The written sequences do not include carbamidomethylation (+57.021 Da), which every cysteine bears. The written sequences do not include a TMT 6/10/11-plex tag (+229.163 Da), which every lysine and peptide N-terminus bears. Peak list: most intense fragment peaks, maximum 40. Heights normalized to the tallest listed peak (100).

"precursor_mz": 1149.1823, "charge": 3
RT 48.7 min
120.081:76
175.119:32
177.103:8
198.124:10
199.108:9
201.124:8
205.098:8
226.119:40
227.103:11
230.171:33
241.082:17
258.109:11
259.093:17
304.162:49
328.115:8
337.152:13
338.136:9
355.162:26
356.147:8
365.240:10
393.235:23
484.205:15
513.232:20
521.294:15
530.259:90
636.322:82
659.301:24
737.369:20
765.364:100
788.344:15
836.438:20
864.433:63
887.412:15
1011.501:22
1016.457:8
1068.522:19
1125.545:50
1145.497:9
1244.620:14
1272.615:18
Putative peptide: YQDEVFGGFVTEPQEESEEEVEEPEER - 0.99
Calculated monoisotopic mass: 3444.5208 Da | Mass error: +1.2 ppm | Backbone bonds with an ion: 17 of 26 | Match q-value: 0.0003 | Observed mass: 3444.525 Da | Order not fixed by the main ion series: V10-E18, P24-E25
Interpreted peaks: y1 175.119; y2 304.162; y4 530.259; y5 659.301; y6 788.344; y7 887.412; y8 1016.457; y9 1145.497; b1 393.235; b2 521.294; b3 636.322; b4 765.364; b5 864.433; b6 1011.501; b7 1068.522; b8 1125.545; b9 1272.615; y4-NH3 513.232; a1 365.240; a4 737.369; a5 836.438; a9 1244.620; internal FG-CO 177.103; internal PQ-CO 198.124; internal EP-CO 199.108; internal VT 201.124; internal FG 205.098; internal PQ 226.119; internal EP 227.103; internal EE-H2O 241.082; internal QE 258.109; internal EE 259.093; internal EPQ-H2O 337.152; internal EEP-H2O 338.136; internal EPQ 355.162; internal EEP 356.147; internal EPQE 484.205; imm(F) 120.081; intact tag 230.171

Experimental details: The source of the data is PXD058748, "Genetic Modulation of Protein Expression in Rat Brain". In terms of species, the sample is from Rattus norvegicus. Whole brain lysed in urea, Lys-C and trypsin digestion, 11-plex or 16-plex TMT labelling, offline basic reversed-phase fractionation, acidic LC-MS/MS on Orbitrap Fusion. Conditions of this sample: material: whole brain. Digestion: trypsin. Precursors were fragmented using HCD; instrument: Orbitrap Fusion.